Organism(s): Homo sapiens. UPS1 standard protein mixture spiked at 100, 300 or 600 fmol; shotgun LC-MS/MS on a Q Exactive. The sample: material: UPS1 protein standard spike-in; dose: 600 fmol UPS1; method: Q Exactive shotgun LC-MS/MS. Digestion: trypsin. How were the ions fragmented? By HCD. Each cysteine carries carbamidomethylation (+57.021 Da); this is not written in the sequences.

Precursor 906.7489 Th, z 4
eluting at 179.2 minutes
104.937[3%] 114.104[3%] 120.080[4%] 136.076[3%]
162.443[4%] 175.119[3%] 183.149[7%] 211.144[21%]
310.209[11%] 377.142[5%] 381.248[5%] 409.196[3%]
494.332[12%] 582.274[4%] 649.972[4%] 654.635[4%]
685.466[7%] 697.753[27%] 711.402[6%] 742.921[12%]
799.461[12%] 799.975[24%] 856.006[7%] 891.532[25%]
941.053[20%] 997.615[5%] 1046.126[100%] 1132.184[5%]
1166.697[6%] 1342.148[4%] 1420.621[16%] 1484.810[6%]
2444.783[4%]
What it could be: {"LLN[Deamidated]QLQYCEEAGIPLVAIIGEQELKDGVIKLR": "40%", "LLNQLQ[Deamidated]YCEEAGIPLVAIIGEQELKDGVIKLR": "25%", "LLNQ[Deamidated]LQYCEEAGIPLVAIIGEQELKDGVIKLR": "25%"}
The site of the modification is ambiguous.
From protein: Histidine--tRNA ligase, cytoplasmic (HARS1, P12081)
Ions assigned (first sequence):
* 136.076 = Y immonium
* 175.119 = y1
* 183.149 = int. IP-CO
* 211.144 = int. IP
* 310.209 = int. PLV
* 381.248 = int. GIPL
* 494.332 = int. PLVAI
* 685.466 = y6
* 697.753 = y19(3+)
* 711.402 = b6
* 742.921 = y13(2+)
* 799.461 = y14(2+)
* 856.006 = y15(2+)
* 891.532 = y16(2+)
* 941.053 = y17(2+)
* 997.615 = y18(2+)
* 1046.126 = y19(2+)
* 1166.697 = y22(2+)
* 1420.621 = b12